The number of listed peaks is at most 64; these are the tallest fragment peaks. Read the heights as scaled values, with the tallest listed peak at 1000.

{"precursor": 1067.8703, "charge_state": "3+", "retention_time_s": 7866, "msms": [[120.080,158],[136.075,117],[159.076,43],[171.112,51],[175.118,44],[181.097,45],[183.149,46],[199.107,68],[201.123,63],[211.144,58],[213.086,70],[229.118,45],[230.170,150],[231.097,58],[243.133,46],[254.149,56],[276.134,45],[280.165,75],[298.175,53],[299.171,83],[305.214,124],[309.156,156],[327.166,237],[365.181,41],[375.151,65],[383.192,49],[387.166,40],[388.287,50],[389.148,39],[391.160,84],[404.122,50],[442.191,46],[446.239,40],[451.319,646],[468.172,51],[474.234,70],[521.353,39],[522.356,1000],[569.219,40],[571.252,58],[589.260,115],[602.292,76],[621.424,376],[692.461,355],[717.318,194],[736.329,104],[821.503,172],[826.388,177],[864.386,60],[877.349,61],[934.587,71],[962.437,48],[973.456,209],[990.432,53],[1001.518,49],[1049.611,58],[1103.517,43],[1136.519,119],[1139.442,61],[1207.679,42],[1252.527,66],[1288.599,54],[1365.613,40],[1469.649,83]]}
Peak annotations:
451.319 → y1+
522.356 → y2+
621.424 → y3+
692.461 → y4+
821.503 → y5+
934.587 → y6+
1049.611 → y7+
1207.679 → y9+
589.260 → b5+
736.329 → b6+
864.386 → b7+
1139.442 → b9+
1252.527 → b10+
1365.613 → b11+
571.252 → b5-H2O+
159.076 → int(TG)
171.112 → int(GL)
181.097 → int(PT-H2O)
199.107 → int(PT)
201.123 → int(DL-CO)
213.086 → int(DP)
229.118 → int(DL)
231.097 → int(TE)
243.133 → int(LE)
276.134 → int(QF)
299.171 → int(IQG)
309.156 → int(PTQ-H2O)
327.166 → int(PTQ)
375.151 → int(TGTD)
389.148 → int(DC(+57.02)I)
391.160 → int(FQD)
404.122 → int(QDC(+57.02))
442.191 → int(DPTQ)
474.234 → int(PTQF)
602.292 → int(PTQFQ)
717.318 → int(PTQFQD)
120.080 → imm F
305.214 → whole tag
Best candidate: FDPTQFQDC(+57.02)IIQGLTETGTDLEAVAK(+304.21)
Estimated probability: 99%
PTMs: carbamidomethylation on C9 and a TMTpro tag on K26
Monoisotopic mass: 3200.5872 Da
Error: +0.6 ppm
Share of listed intensity explained: 74%
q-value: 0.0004
Organism: Mus musculus
Residues the ladder does not order: F1-Q5, D8-C9, Q12-T17, G18-T19

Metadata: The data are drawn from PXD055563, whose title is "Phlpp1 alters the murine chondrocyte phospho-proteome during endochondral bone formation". Taxon: Mus musculus. Sample conditions: material: chondrocytes; extract: total protein (unenriched); fraction: 10. Protease used: trypsin. MS/MS acquired on Orbitrap Fusion Lumos.